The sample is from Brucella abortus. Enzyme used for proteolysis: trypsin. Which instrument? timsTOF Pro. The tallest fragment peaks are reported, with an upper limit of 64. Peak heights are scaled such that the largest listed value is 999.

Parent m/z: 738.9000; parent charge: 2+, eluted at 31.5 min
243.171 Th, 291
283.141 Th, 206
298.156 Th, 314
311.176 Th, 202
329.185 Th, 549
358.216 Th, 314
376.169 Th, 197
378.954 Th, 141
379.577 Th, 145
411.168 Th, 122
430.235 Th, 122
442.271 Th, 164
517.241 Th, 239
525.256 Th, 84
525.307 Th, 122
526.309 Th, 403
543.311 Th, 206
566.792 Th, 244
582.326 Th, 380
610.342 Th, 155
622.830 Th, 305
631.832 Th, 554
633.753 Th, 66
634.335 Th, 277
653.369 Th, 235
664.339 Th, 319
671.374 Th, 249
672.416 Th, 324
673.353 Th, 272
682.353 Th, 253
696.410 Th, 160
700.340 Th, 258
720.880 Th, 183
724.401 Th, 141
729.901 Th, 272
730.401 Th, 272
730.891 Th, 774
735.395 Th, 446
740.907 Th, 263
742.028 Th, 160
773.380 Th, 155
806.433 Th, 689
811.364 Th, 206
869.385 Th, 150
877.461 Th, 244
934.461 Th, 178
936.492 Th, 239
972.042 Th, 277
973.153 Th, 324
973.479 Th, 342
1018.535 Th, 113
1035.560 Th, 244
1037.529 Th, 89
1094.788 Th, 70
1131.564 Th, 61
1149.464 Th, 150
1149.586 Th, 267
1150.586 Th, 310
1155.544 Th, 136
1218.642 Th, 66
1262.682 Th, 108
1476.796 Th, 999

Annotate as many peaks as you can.
634.34 (y6) | 735.40 (y7 +T) | 806.43 (y8 +A) | 877.46 (y9 +A) | 1149.59 (y12 +NTG) | 1262.68 (y13 +I) | 631.83 (y13++) | 682.35 (y14++ +T) | 442.27 (b4) | 543.31 (b5 +T) | 671.37 (b7 +GA) | 430.24 (y9-H2O++) | 1131.56 (y12-H2O) | 622.83 (y13-H2O++) | 673.35 (y14-H2O++) | 525.31 (b5-H2O) | 582.33 (b6-H2O) | 653.37 (b7-H2O) | 724.40 (b8-H2O) | 729.90 (p-H2O++) | 1476.80 (p) | 329.19 (internal-TIN) | 730.40 (p-H2O++ isotope) | 1150.59 (y12 isotope)

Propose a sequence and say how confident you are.
  ITINTGAATSELTGK	high, 99%

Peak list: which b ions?
b4, b5 and b7.